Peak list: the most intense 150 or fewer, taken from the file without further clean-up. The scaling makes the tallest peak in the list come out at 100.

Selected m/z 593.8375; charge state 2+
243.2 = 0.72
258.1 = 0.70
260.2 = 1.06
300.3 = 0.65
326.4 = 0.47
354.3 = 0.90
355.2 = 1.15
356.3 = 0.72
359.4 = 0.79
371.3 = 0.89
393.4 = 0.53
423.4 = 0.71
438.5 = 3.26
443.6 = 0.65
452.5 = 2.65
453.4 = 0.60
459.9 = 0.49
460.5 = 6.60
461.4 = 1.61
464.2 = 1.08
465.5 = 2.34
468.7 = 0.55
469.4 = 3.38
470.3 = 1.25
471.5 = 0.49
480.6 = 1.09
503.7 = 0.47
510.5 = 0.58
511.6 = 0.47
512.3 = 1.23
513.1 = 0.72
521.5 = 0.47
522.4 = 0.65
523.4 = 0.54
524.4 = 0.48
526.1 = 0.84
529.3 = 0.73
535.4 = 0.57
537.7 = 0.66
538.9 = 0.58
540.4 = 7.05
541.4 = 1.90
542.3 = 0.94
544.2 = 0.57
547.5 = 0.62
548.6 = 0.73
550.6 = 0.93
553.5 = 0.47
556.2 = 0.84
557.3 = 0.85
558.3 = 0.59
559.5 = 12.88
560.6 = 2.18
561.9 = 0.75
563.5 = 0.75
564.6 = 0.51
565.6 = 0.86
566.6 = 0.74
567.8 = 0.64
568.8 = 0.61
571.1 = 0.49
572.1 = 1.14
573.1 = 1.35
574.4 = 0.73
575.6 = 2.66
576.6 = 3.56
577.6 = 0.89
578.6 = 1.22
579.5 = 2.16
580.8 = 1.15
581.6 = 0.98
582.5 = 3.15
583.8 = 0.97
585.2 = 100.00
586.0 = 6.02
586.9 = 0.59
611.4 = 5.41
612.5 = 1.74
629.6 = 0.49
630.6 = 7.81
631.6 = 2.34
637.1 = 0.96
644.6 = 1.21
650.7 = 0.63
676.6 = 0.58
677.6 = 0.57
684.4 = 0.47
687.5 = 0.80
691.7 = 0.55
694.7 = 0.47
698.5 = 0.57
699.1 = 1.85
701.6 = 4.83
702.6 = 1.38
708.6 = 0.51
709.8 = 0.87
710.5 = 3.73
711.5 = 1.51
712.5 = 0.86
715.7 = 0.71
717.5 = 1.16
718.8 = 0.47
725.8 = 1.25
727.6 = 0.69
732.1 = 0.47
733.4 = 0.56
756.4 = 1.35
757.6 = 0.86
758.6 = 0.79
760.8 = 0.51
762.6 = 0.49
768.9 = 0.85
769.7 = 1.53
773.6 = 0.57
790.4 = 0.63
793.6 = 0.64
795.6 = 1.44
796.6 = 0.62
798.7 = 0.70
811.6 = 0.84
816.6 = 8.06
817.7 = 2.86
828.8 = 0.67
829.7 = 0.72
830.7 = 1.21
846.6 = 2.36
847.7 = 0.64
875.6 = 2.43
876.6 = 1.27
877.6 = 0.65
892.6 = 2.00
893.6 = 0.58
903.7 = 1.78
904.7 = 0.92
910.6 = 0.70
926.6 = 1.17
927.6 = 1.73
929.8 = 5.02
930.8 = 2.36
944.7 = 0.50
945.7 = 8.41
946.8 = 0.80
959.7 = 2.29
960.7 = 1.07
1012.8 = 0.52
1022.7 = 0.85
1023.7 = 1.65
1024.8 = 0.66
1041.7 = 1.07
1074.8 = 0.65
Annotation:
585.2	precursor-H2O²⁺
559.5	y_5
816.6	y_8
630.6	y_6
540.4	b_5-NH3
460.5	y_4
611.4	b_6-NH3
929.8	y_9
701.6	y_7
710.5	b_7-NH3
469.4	b_4-NH3
817.7	y_8 isotope
930.8	y_9 isotope
631.6	y_6 isotope
465.5	y_9²⁺
560.6	y_5 isotope
541.4	b_5-NH3 isotope
612.5	b_6-NH3 isotope
461.4	y_4 isotope
711.5	b_7-NH3 isotope
702.6	y_7 isotope
470.3	b_4-NH3 isotope
Best match: QEIDAAVTVLK, probability 99%
Molecular formula: C52H91N13O18 | Calculated mass: 1185.6605 Da | Bonds covered: 6 of 10 | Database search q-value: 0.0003 | Measured neutral mass: 1185.660 Da

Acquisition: Material from Selaginella moellendorffii was analysed. Conditions of this sample: run type: fraction series; material: green tissue; extract: native protein extract, size exclusion chromatography; fraction: SEC fraction 20. The proteins had been digested by trypsin. For these measurements the instrument was Orbitrap Fusion Lumos. MS2 resolution: low (0.5 m/z tolerance).